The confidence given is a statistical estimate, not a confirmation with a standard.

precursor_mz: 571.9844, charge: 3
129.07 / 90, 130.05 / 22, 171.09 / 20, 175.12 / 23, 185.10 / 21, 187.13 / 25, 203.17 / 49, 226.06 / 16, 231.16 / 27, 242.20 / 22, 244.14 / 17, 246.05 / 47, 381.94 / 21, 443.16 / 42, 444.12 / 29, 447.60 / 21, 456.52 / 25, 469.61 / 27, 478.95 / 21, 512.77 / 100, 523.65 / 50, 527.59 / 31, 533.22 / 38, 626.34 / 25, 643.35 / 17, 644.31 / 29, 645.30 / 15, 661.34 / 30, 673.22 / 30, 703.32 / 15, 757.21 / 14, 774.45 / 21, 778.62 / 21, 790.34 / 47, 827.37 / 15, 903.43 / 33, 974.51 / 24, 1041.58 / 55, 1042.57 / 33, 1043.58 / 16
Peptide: TESNKIPGLLQSAEVK
How sure: 0.90
Mods: none; Precursor error: +0.3 ppm; Source protein: Uncharacterized protein LOC100158394 isoform X1 (gatad2a.S, A0A8J0U284); Position in protein: 93-108; Precursor neutral mass: 1712.931 Da; Order not fixed by the main ion series: T1-E2, S3-I6, P7-G8, S12-E14, V15-K16
Assigned peaks:
y(1)-H2O 129.07
y(10) 1041.58
a(2) 203.17
y(2) 246.05
y(5) 533.22
y(10) isotope 1042.57
b(10)++ 527.59
y(6) 661.34
b(6) 673.22
y(6)-NH3 644.31
b(2) 231.16
y(7) 774.45
y(6)-H2O 643.35
b(8) 827.37
y(6)-NH3 isotope 645.30

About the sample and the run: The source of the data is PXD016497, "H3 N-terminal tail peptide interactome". The biological material was derived from Xenopus laevis. Sample conditions: material: egg extract; extract: biotinylated H3.3 N-terminal tail peptide pull-down, streptavidin beads. enzyme=trypsin. Instrument: Orbitrap Fusion, HCD. MS2 resolution: low (0.5 m/z tolerance).